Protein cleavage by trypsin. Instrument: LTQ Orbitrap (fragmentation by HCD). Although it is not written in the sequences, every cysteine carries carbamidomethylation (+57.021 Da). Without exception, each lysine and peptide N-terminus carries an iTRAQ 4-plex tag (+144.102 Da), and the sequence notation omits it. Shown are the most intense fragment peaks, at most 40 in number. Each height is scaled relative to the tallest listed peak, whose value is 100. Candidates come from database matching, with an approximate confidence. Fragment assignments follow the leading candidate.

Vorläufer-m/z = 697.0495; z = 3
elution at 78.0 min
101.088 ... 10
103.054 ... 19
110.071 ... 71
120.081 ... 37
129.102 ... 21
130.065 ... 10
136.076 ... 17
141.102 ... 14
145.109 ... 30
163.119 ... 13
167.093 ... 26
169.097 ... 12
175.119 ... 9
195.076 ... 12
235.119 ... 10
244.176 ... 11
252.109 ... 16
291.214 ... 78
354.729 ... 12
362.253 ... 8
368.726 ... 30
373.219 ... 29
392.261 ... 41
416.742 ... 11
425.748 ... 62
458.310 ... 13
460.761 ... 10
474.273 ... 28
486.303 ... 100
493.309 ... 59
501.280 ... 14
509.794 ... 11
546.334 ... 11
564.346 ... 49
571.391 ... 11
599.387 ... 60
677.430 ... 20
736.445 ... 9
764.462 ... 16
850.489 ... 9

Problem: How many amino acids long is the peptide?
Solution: Residue count: 16.

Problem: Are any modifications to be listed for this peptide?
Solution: No.

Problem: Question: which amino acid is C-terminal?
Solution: Lysine [K].

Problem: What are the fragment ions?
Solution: y1 +K = 291.214; y2 +T = 392.261; y3 +T = 493.309; y4 +A = 564.346; y5 +L = 677.430; y6 +S = 764.462; b1 +V = 244.176; b2 +E = 373.219; b3 +L = 486.303; b4 +L = 599.387; b5 +H = 736.445; b5²⁺ = 368.726; b6 +N = 850.489; b6²⁺ = 425.748; b7²⁺ +P = 474.273; b8²⁺ +A = 509.794; y4-H2O = 546.334; b6-H2O²⁺ = 416.742; b8-NH3²⁺ = 501.280; a3 = 458.310; a4 = 571.391; internal PA-CO = 141.102; internal PA = 169.097; internal HN = 252.109; H immonium = 110.071; F immonium = 120.081; cleaved tag = 145.109

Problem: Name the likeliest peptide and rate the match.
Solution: VELLHNPAFCSLATTK (confidence 99%)

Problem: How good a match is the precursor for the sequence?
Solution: With a calculated m/z of 697.0500, the error comes to -0.7 ppm.